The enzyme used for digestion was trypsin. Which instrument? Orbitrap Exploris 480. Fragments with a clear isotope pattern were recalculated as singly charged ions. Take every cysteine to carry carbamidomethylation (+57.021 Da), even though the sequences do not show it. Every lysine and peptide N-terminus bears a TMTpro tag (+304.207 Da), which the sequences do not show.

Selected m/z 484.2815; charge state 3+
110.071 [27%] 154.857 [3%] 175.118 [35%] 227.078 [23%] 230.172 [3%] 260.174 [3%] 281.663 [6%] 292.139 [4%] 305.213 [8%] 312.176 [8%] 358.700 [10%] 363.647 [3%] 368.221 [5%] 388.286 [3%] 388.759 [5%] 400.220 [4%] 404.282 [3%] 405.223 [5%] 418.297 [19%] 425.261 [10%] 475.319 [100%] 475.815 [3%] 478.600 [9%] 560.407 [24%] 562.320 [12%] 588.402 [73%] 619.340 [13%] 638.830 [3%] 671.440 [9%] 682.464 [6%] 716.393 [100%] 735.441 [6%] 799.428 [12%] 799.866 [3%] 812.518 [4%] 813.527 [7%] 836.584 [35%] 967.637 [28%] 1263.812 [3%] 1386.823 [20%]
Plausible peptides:
- IGIM(+15.99)PGHIHR (almost certain)
PTMs: oxidation on M4
Chemical formula: C58[13C]7H108N18[15N]2O15S
Theoretical neutral mass: 1449.8199 Da
Bond coverage: 9 of 9
Observed mass: 1449.823 Da
Order not fixed by the main ion series: none
Fragment assignments: imm(H) (110.07); y1 (175.12); y4^2+ (281.66); int. PGH (292.14); tag ion (305.21); y2 (312.18); y6^2+ (358.70); int. PGHI (405.22); b1 (418.30); y3 (425.26); b2 (475.32); prec-NH3^3+ (478.60); a3 (560.41); y4 (562.32); b3 (588.40); y5 (619.34); b4-CH4SO (671.44); y6 (716.39); b4 (735.44); y7-CH4SO (799.43)